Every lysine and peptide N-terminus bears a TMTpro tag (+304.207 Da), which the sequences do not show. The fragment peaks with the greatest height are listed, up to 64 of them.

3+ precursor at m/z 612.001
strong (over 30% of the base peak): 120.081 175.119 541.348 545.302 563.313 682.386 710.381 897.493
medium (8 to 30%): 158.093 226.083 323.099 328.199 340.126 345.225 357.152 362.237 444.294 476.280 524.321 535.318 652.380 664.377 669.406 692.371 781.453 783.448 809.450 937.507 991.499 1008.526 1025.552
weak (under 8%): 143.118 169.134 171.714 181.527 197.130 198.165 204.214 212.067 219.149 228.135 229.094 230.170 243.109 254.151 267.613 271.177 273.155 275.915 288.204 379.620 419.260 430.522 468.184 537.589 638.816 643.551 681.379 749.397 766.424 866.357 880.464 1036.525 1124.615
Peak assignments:
* 120.081 = immonium F
* 158.093 = y1-NH3
* 169.134 = int(PV-CO)
* 175.119 = y1
* 197.130 = int(PV)
* 228.135 = int(VQ)
* 229.094 = int(NN)
* 243.109 = int(QN)
* 254.151 = int(PVG)
* 271.177 = y5^2
* 288.204 = y2
* 328.199 = y3-NH3
* 345.225 = y3
* 357.152 = int(QNN)
* 362.237 = b1
* 419.260 = b2
* 444.294 = y4
* 476.280 = b3
* 524.321 = y5-NH3
* 535.318 = a4
* 541.348 = y5
* 545.302 = b4-H2O
* 563.313 = b4
* 652.380 = y6-NH3
* 669.406 = y6
* 682.386 = a5
* 692.371 = b5-H2O
* 710.381 = b5
* 766.424 = y7-NH3
* 781.453 = a6
* 783.448 = y7
* 809.450 = b6
* 880.464 = y8-NH3
* 897.493 = y8
* 937.507 = b7
* 1008.526 = y9-NH3
* 1025.552 = y9
* 1124.615 = y10
Top hit: GGGSFVQNNQPVGLR, probability 0.99
Modified residues: only the fixed ones | Molecular formula: C73[13C]7H129N23[15N]2O24 | Monoisotopic mass: 1832.9818 Da | Share of listed intensity explained: 85% | Backbone bonds with an ion: 14 of 14 | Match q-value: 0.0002 | From protein: Kinesin-1 heavy chain (Kif5b, Q61768) | Position in protein: 942-956 | Residues whose order the peaks leave open: none

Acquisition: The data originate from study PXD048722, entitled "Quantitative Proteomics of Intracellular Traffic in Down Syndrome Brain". Biological source: Mus musculus. Protease for the digest: trypsin. Instrument | Orbitrap Fusion.